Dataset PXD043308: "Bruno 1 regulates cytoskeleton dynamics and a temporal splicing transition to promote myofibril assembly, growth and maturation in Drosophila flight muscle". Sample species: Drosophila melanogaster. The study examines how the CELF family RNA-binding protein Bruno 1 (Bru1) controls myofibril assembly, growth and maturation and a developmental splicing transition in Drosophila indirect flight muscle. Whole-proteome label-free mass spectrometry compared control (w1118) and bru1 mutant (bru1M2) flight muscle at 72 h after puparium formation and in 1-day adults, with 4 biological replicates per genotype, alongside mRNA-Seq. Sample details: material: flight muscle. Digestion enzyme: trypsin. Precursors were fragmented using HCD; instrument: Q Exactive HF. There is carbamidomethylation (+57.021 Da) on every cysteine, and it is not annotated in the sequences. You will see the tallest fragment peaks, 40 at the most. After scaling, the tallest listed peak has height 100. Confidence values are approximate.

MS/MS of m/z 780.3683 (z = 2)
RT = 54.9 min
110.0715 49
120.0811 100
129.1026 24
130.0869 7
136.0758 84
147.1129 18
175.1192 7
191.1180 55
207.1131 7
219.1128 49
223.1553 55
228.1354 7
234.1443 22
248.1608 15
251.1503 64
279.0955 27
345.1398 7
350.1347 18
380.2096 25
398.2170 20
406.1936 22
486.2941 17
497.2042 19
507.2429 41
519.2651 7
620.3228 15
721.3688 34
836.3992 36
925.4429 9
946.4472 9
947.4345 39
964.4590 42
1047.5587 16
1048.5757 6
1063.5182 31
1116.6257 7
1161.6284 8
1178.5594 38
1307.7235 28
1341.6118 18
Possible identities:
1. FAYDVQDTLTGDSK (0.99)
Mods: none; Chemical formula: C68H102N16O26; Calculated mass: 1558.7151 Da; Bonds covered: 11 of 13; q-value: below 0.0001; Source protein: Cuticular protein 64Ad (Cpr64Ad, Q9VZF9); Species: Drosophila melanogaster; Order not fixed by the main ion series: F1-A2, G11-D12
Peaks accounted for: 120.0811 [imm(F)] | 129.1026 [y1-H2O] | 130.0869 [y1-NH3] | 136.0758 [imm(Y)] | 147.1129 [y1] | 191.1180 [a2] | 219.1128 [b2] | 228.1354 [int VQ] | 234.1443 [y2] | 279.0955 [int YD] | 345.1398 [int QDT] | 350.1347 [int AYD] | 406.1936 [y4] | 497.2042 [b4] | 507.2429 [y5] | 620.3228 [y6] | 721.3688 [y7] | 836.3992 [y8] | 946.4472 [y9-H2O] | 947.4345 [y9-NH3] | 964.4590 [y9] | 1063.5182 [y10] | 1178.5594 [y11] | 1341.6118 [y12]